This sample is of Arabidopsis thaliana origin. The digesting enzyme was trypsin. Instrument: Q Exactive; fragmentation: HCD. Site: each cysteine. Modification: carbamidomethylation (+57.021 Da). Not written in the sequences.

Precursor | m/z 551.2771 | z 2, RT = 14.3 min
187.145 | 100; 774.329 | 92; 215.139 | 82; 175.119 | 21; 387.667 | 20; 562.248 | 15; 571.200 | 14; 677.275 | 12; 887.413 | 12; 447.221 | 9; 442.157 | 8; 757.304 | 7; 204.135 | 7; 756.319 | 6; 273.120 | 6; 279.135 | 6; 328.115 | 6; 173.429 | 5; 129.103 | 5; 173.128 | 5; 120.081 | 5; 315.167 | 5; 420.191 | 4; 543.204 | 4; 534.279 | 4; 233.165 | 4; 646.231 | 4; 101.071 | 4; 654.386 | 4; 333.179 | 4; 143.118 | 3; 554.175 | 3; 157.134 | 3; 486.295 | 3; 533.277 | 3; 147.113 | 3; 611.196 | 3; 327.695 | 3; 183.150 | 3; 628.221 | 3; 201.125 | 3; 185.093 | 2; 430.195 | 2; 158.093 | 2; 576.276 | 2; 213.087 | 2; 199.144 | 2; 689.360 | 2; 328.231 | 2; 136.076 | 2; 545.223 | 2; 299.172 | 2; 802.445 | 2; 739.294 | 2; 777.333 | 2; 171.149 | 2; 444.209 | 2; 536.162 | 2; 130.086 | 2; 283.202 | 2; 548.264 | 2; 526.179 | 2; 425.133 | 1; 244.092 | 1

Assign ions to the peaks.
y1 +K = 147.113; y2 +G = 204.135; y3 +E = 333.179; y4 +N = 447.221; y5 +D = 562.248; y6 +D = 677.275; y7 +P = 774.329; y7²⁺ = 387.667; y8 +I = 887.413; y8²⁺ = 444.209; b2 +TL = 215.139; y1-H2O = 129.103; y1-NH3 = 130.086; y3-H2O = 315.167; y4-NH3 = 430.195; y5-NH3 = 545.223; y7-H2O = 756.319; y7-NH3 = 757.304; a2 = 187.145; internal PD-CO = 185.093; internal PD = 213.087; internal NE = 244.092; internal PDD = 328.115; internal PDDN = 442.157; internal PDDNE = 571.200; internal PDDNEG = 628.221

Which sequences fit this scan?
TLIPDDNEGK - very high